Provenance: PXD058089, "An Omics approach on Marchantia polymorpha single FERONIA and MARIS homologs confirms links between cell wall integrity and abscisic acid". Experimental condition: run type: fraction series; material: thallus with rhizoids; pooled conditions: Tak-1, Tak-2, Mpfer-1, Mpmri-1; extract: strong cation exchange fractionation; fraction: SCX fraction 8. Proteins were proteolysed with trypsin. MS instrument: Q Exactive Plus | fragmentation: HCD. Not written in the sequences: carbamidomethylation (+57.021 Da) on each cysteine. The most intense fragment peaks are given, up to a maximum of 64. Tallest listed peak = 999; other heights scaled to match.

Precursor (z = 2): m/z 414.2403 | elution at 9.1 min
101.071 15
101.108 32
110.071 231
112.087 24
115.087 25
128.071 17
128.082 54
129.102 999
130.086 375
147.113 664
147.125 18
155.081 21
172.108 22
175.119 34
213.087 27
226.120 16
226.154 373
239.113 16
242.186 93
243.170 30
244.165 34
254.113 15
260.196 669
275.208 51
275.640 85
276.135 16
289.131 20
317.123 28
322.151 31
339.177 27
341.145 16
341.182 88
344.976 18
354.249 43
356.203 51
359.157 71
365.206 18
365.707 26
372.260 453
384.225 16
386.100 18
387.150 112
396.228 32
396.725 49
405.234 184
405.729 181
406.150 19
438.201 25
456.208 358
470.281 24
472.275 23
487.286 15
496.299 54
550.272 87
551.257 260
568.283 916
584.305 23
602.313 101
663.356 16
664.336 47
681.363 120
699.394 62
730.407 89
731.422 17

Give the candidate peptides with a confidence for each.
QARPDLK (90%)

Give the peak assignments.
147.113 is y1, 260.196 is y2, 472.275 is y4, 356.203 is b3, 568.283 is b5, 681.363 is b6, 129.102 is y1-H2O, 130.086 is y1-NH3, 242.186 is y2-H2O, 243.170 is y2-NH3, 339.177 is b3-NH3, 550.272 is b5-H2O, 551.257 is b5-NH3, 275.640 is b5-H2O²⁺, 276.135 is b5-NH3²⁺, 663.356 is b6-H2O, 664.336 is b6-NH3, 101.071 is a1, 172.108 is a2, 405.234 is parent-H2O²⁺, 405.729 is parent-NH3²⁺, 213.087 is int PD, 101.108 is immonium K, 112.087 is immonium R-NH3